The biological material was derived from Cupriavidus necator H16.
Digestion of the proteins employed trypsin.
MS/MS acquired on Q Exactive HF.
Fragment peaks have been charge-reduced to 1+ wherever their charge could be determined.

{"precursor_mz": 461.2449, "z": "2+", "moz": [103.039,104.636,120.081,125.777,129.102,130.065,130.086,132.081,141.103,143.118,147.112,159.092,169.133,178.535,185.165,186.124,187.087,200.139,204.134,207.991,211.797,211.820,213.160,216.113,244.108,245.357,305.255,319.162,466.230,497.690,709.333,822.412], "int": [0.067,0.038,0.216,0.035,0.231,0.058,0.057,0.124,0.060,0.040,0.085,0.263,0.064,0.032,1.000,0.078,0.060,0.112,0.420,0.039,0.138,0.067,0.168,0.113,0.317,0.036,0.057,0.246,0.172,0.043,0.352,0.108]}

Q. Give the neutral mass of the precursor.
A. 920.475 Da, obtained as 2 × (m/z − 1.00728).

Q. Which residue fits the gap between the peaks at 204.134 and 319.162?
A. The spacing of 115.028 matches aspartate (D), whose residue mass is 115.027.

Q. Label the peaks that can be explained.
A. [(147.112, "y1 +K"), (204.134, "y2 +G"), (319.162, "y3 +D"), (466.230, "y4 +F"), (709.333, "y6 +GW"), (822.412, "y7 +L"), (213.160, "b2 +VL"), (129.102, "y1-H2O"), (130.086, "y1-NH3"), (186.124, "y2-H2O"), (185.165, "a2"), (216.113, "internal-GW-CO"), (244.108, "internal-GW"), (120.081, "immonium F"), (159.092, "immonium W")]

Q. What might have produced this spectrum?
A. VLGWFDGK, 99%

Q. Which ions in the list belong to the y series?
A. y1, y2, y3, y4, y6 and y7.

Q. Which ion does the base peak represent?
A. The peak at m/z 185.165 is assigned to a2, which represents the first 2 residues (VL), charge 1+, minus CO.

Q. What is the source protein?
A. Nitrous-oxide reductase (nosZ, Q59105), residues 370 to 377.